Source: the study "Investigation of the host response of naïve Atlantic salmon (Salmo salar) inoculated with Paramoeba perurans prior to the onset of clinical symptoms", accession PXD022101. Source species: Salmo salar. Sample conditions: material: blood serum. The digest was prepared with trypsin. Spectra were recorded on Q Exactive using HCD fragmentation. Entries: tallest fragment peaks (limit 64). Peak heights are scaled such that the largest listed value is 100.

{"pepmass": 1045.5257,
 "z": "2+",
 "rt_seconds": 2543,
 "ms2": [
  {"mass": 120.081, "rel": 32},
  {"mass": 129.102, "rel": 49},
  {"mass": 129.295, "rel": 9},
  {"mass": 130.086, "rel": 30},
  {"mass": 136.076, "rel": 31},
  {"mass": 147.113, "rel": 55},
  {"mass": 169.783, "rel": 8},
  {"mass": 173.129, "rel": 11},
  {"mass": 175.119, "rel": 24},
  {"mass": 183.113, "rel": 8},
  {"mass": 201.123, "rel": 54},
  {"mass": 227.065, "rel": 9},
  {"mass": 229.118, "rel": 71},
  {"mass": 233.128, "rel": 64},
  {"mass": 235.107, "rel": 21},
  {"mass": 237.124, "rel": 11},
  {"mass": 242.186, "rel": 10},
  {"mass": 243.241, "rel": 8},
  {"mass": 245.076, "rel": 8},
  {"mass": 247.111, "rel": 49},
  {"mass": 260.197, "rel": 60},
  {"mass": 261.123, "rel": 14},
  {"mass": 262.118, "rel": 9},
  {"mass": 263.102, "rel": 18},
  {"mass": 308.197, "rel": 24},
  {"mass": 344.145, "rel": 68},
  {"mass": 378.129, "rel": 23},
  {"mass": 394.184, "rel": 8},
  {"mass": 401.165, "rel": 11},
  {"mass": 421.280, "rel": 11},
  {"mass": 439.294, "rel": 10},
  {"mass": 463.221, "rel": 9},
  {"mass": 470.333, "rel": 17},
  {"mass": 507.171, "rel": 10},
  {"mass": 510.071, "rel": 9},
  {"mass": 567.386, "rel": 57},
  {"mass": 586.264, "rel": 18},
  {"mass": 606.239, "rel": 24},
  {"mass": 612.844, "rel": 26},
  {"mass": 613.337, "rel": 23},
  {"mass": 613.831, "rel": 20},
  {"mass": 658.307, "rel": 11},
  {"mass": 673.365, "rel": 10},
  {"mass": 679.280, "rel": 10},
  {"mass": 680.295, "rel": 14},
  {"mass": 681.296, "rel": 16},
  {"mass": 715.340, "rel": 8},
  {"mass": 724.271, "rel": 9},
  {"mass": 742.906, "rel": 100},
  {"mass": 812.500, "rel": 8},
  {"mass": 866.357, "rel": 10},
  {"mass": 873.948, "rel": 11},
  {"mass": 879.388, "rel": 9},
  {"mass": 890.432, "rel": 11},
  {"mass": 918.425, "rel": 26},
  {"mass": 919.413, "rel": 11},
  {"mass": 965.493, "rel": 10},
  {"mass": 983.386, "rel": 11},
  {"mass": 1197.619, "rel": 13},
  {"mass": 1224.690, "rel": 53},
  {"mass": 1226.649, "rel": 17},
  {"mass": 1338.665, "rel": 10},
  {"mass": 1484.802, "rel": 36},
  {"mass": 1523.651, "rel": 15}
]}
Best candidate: VEDFDPYPC(+57.02)RPFPPIIK
How sure: confident
Runners-up: none in contention
Chemical formula: C99H144N22O26S; Precursor error: +1.2 ppm; Explained intensity: 69%; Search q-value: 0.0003; From protein: Alpha-2-macroglobulin isoform X1 (LOC106612540, A0ABM3FAX4); Residues: 641-657; Species: Salmo salar; Neutral mass: 2089.037 Da; Residues the ladder does not order: V1-E2, F4-D5, P6-Y7, P8-F12, P14-I15
Fragment ions: imm(F) at 120.08 | y1-H2O at 129.10 | y1-NH3 at 130.09 | imm(Y) at 136.08 | y1 at 147.11 | a2 at 201.12 | internal ED-H2O at 227.07 | b2 at 229.12 | internal PY-CO at 233.13 | internal DF-CO at 235.11 | y2-H2O at 242.19 | internal ED at 245.08 | y2 at 260.20 | internal PY at 261.12 | internal DF at 263.10 | internal PPI at 308.20 | b3 at 344.15 | internal DFD at 378.13 | internal PPII at 421.28 | y4 at 470.33 | internal EDFD at 507.17 | y5 at 567.39 | b5 at 606.24 | y10²⁺ at 612.84 | y12²⁺ at 742.91 | b7 at 866.36 | y14²⁺ at 873.95 | y10 at 1224.69 | y12 at 1484.80 | b12 at 1523.65